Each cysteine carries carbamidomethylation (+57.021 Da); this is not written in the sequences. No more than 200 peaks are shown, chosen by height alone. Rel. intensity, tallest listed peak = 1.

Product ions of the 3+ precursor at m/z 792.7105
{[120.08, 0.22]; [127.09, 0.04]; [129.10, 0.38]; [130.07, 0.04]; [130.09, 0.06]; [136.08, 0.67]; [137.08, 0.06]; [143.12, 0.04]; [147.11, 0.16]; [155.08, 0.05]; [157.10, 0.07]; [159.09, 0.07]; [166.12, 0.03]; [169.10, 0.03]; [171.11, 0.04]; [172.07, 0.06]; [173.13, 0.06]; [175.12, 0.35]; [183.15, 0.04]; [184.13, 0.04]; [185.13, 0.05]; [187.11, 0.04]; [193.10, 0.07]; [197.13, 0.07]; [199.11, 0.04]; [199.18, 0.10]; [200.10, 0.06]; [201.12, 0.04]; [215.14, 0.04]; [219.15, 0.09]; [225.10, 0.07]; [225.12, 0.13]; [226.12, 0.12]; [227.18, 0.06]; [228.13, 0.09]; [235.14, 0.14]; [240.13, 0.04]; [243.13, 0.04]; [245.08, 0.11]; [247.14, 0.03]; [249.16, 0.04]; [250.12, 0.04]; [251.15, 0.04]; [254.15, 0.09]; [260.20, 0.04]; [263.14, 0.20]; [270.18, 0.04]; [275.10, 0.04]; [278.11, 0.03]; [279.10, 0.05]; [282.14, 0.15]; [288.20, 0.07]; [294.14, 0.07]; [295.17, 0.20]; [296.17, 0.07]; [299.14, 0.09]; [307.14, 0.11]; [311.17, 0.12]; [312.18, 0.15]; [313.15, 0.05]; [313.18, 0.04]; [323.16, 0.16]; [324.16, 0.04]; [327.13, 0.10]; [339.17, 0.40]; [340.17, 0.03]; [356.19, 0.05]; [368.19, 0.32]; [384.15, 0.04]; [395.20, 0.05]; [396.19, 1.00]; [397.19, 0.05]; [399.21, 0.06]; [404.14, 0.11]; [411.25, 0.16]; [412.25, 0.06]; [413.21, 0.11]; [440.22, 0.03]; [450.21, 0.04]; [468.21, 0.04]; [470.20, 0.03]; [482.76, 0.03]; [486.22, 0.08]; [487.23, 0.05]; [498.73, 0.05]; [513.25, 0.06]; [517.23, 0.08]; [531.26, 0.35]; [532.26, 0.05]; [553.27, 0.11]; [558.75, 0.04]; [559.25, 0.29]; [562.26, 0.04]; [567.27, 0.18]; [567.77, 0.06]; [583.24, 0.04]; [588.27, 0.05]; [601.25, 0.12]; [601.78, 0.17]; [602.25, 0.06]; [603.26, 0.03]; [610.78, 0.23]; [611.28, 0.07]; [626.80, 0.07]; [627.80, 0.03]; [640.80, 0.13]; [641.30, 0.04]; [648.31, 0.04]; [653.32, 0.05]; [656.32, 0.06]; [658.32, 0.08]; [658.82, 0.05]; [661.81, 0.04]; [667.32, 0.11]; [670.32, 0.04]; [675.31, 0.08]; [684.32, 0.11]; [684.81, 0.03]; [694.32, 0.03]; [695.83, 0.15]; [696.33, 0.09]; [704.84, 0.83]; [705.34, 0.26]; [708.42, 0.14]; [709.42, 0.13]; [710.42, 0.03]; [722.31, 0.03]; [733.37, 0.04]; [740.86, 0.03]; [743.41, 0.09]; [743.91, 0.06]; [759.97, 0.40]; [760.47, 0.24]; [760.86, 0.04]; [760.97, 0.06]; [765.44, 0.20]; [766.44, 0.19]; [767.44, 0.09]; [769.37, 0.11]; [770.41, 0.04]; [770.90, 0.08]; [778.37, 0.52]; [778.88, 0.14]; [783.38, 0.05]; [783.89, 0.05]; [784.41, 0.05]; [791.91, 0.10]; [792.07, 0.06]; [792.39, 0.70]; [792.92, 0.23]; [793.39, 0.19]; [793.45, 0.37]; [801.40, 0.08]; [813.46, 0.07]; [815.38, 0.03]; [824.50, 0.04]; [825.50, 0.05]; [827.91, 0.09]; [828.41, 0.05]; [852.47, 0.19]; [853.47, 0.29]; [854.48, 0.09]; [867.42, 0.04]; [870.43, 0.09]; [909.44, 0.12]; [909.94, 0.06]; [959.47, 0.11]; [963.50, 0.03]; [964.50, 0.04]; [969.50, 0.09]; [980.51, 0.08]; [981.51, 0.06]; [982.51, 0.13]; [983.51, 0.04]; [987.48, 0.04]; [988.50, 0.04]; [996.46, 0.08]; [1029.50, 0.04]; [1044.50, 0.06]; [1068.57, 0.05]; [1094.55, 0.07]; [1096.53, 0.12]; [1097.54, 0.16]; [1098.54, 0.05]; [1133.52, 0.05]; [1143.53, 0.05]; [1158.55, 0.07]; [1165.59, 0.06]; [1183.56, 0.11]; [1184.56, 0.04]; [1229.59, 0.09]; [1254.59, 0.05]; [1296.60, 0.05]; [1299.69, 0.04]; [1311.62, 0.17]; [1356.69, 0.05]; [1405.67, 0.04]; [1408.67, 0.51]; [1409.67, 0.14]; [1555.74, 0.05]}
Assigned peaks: 413.21 (y4) | 959.47 (y8) | 1096.53 (y9) | 1183.56 (y10) | 1254.59 (y11) | 1311.62 (y12) | 656.32 (y12(2+)) | 1408.67 (y13) | 704.84 (y13(2+)) | 1555.74 (y14) | 778.37 (y14(2+)) | 827.91 (y15(2+)) | 909.44 (y16(2+)) | 225.12 (b2) | 282.14 (b3) | 339.17 (b4) | 396.19 (b5) | 559.25 (b6) | 722.31 (b7) | 171.11 (y2-H2O) | 395.20 (y4-H2O) | 695.83 (y13-H2O(2+)) | 769.37 (y14-H2O(2+)) | 197.13 (a2) | 254.15 (a3) | 311.17 (a4) | 368.19 (a5) | 531.26 (a6) | 694.32 (a7) | 127.09 (PG-CO internal) | 155.08 (PG internal) | 172.07 (GGG internal) | 173.13 (SL-CO internal) | 201.12 (SL internal) | 219.15 (VF-CO internal) | 225.10 (SH internal) | 226.12 (PGA internal) | 228.13 (LGG internal) | 235.14 (YV-CO internal) | 247.14 (VF internal) | 263.14 (YV internal) | 278.11 (GGY internal) | 299.14 (YY-CO internal) | 313.15 (PGAS internal) | 327.13 (YY internal) | 384.15 (GYY internal) | 450.21 (PGASH internal) | 120.08 (immonium F) | 136.08 (immonium Y) | 137.08 (immonium Y iso1) | 340.17 (b4 iso1) | 397.19 (b5 iso1) | 532.26 (a6 iso1) | 705.34 (y13(2+) iso1) | 778.88 (y14(2+) iso1) | 828.41 (y15(2+) iso1) | 909.94 (y16(2+) iso1) | 1097.54 (y9 iso1) | 1098.54 (y9 iso2) | 1184.56 (y10 iso1) | 1409.67 (y13 iso1)
Call: [Gln->pyro-Glu]-QLGGGYYVFPGASHNRFEHSLG (confidence 99%)
Modified residues: cyclisation to pyroglutamate on the N-terminus
Formula: C109H150N30O31
Calculated monoisotopic mass: 2375.1083 Da
Precursor mass error: +0.6 ppm
Backbone bonds with an ion: 14 of 21
Neutral mass: 2375.110 Da

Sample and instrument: organism=Homo sapiens. Conditions of this sample: clinical group: histologically normal; time: adult; material: natural killer cells; extract: basic reversed-phase peptide fractionation; method: basic reversed-phase fractionation, LTQ Orbitrap Elite; fraction: 24. Note that fragmentation was by HCD.